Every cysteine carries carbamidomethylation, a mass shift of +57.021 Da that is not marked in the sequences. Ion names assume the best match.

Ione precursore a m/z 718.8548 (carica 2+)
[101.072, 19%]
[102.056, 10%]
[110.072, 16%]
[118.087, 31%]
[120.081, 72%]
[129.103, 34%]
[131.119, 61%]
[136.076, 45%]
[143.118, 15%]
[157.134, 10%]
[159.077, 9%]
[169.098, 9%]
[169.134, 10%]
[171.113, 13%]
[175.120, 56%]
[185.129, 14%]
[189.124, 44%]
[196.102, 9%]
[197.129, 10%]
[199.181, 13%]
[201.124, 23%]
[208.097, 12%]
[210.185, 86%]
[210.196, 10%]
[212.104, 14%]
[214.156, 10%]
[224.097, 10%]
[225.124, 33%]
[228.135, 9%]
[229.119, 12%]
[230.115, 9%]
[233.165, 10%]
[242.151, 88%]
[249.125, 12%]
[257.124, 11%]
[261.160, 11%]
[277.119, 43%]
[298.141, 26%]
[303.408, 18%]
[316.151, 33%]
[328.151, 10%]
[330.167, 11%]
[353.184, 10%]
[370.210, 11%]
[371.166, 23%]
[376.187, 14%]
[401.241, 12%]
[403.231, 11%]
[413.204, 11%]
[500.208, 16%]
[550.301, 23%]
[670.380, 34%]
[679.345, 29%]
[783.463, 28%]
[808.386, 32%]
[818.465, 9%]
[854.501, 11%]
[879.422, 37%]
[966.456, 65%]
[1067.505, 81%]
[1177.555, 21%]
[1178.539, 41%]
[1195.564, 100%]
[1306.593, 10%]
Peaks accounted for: {"175.120": "y1", "403.231": "y3", "550.301": "y4", "679.345": "y5", "808.386": "y6", "879.422": "y7", "966.456": "y8", "1067.505": "y9", "1195.564": "y10", "242.151": "b2", "370.210": "b3", "1177.555": "y10-H2O", "1178.539": "y10-NH3", "1306.593": "y11-NH3", "225.124": "b2-NH3", "353.184": "b3-NH3", "214.156": "a2", "159.077": "int SA", "201.124": "int LD-CO", "212.104": "int QT-H2O", "229.119": "int LD", "230.115": "int QT", "233.165": "int FL-CO", "249.125": "int EF-CO", "257.124": "int QQ", "261.160": "int FL", "277.119": "int EF", "376.187": "int FLD", "101.072": "imm. Q", "102.056": "imm. E", "120.081": "imm. F"}
Proposed peptide: LQQTSAEEFLDR, probability 0.99
Modifications: none
Chemical formula: C61H97N17O23
Monoisotopic mass: 1435.6943 Da
Share of listed intensity explained: 57%
Backbone bonds with an ion: 9 of 11
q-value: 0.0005
Precursor neutral mass: 1435.695 Da

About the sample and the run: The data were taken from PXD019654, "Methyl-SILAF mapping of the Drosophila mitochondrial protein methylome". The biological material was derived from Drosophila melanogaster. The study maps mitochondrial protein methylation in Drosophila larvae using stable isotope labelling of amino acids in flies (methyl-SILAF) on holidic food. These runs appear to test whether folate species contribute methyl groups to proteins: larvae were fed heavy-labelled serine and total lysates were compared with a background run. Peptides were produced with trypsin as the protease. Acquired with HCD fragmentation.